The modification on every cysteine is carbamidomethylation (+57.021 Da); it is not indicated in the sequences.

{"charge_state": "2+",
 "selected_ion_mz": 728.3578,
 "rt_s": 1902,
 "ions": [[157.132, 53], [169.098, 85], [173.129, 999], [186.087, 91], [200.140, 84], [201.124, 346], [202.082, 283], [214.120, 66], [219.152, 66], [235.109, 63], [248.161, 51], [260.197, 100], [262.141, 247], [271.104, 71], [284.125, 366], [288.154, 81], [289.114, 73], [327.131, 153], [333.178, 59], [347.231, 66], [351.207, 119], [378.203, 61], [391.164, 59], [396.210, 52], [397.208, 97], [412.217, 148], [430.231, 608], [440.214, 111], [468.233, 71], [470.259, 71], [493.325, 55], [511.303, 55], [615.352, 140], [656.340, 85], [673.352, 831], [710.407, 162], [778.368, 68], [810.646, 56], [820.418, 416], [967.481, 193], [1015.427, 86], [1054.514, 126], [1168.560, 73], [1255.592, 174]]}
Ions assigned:
347.231  y3 +LSK
673.352  y6 +PND
820.418  y7 +F
967.481  y8 +F
1054.514  y9 +S
1168.560  y10 +N
1255.592  y11 +S
201.124  b2 +SI
288.154  b3 +S
173.129  a2
202.082  int SN
235.109  int SF
271.104  int SNS-H2O
289.114  int SNS
327.131  int PND
440.214  int PNDL
Candidate: SISNSFFPNDLSK [90%]
Mods: none | Precursor error: -2.1 ppm | Cleavages seen: 7 of 12 | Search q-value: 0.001

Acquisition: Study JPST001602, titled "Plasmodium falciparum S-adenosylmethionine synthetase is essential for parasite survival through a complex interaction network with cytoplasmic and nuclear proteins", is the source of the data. Experimental condition: organism: Plasmodium falciparum; strain: NF54; extract: streptavidin pull-down of biotinylated proteins; method: nanoLC-MS/MS Orbitrap Exploris 480 DDA positive mode. Protease: trypsin. Tandem mass spectra were obtained by HCD.